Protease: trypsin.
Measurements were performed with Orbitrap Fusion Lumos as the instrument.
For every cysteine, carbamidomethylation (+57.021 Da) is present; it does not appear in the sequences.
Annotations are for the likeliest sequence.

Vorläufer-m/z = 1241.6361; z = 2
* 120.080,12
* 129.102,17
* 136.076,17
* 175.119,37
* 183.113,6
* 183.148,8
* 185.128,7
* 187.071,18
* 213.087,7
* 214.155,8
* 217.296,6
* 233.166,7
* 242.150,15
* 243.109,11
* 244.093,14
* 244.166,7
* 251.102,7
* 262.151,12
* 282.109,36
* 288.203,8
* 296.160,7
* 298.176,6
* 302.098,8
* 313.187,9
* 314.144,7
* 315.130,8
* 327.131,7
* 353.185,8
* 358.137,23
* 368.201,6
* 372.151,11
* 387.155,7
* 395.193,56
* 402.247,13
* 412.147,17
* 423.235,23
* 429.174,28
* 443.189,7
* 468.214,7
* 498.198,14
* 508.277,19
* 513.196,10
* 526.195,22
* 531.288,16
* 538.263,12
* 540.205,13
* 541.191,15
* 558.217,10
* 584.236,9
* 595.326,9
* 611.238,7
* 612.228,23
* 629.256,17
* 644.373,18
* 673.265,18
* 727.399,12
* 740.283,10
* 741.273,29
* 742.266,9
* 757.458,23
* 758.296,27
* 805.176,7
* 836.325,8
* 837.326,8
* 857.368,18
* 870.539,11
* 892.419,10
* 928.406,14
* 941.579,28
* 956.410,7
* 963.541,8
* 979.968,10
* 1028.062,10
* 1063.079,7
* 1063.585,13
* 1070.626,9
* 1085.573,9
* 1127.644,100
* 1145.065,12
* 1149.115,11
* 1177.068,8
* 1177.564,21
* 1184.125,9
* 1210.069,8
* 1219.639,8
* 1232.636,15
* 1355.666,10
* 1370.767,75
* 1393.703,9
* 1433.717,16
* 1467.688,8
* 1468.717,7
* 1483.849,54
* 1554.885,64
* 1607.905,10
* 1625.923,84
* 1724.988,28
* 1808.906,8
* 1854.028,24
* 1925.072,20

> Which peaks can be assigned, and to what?
mz,ion
175.119,y(1)+
185.128,int. AL
187.071,b(2)+
242.150,int. VAA
243.109,int. AGN
244.093,b(3)+
288.203,y(2)+
302.098,int. N(deam)GE
314.144,int. AGNA
315.130,int. NAE
358.137,b(4)+
372.151,int. GNAE
402.247,y(3)+
412.147,b(5)-NH3+
429.174,b(5)+
531.288,y(4)+
540.205,b(6)-H2O+
541.191,b(6)-NH3+
558.217,b(6)+
611.238,b(7)-H2O+
612.228,b(7)-NH3+
629.256,b(7)+
644.373,y(5)+
740.283,b(8)-H2O+
741.273,b(8)-NH3+
757.458,y(6)+
758.296,b(8)+
857.368,b(9)+
870.539,y(7)+
928.406,b(10)+
941.579,y(8)+
1063.079,y(20)++
1063.585,y(20)++ M+1
1070.626,y(9)+
1127.644,y(10)+
1184.125,y(23)++
1232.636,prec-H2O++
1370.767,y(12)+
1483.849,y(13)+
1554.885,y(14)+
1607.905,y(15)-H2O+
1625.923,y(15)+
1724.988,y(16)+
1854.028,y(17)+
1925.072,y(18)+

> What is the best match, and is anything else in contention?
DAGNAEAEVAALKN(deam)GEALLLENLR
Certainty: 85%
Next best: something else, 15%

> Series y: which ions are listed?
y1, y2, y3, y4, y5, y6, y7, y8, y9, y10, y12, y13, y14, y15, y16, y17, y18, y20 and y23.